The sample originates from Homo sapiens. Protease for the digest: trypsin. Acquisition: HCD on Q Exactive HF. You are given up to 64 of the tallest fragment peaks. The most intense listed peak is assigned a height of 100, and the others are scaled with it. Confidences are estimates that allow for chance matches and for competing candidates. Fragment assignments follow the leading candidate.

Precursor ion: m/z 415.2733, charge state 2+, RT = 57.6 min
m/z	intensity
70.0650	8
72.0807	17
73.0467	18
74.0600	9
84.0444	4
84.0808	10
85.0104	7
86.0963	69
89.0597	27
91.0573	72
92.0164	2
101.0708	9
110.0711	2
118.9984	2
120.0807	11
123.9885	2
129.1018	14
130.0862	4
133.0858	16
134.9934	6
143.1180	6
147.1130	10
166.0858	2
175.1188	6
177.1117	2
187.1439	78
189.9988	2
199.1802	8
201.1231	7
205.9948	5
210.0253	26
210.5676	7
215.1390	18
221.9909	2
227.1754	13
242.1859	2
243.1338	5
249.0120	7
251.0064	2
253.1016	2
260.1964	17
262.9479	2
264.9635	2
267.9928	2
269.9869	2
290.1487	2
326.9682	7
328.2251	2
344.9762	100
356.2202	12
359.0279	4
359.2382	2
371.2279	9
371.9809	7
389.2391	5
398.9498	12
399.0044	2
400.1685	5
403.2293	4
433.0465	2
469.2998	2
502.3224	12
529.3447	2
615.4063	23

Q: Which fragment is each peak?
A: 147.11 = y1, 260.20 = y2, 389.24 = y3, 502.32 = y4, 615.41 = y5, 215.14 = b2, 328.23 = b3, 129.10 = y1-H2O, 130.09 = y1-NH3, 242.19 = y2-H2O, 371.23 = y3-H2O, 187.14 = a2, 356.22 = int LLE, 469.30 = int LLEL, 74.06 = Imm-T, 84.04 = Imm-E-H2O, 84.08 = Imm-K-NH3, 86.10 = Imm-L/I

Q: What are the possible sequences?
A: {"ITLLELK": "85%", "ILTIEIK": "15%"}
More than one sequence is compatible with the scan.

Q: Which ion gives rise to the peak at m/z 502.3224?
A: That's y4 at m/z 502.3224, in other words the last 4 residues (LELK), charge 1+.

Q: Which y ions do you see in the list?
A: y1, y2, y3, y4 and y5.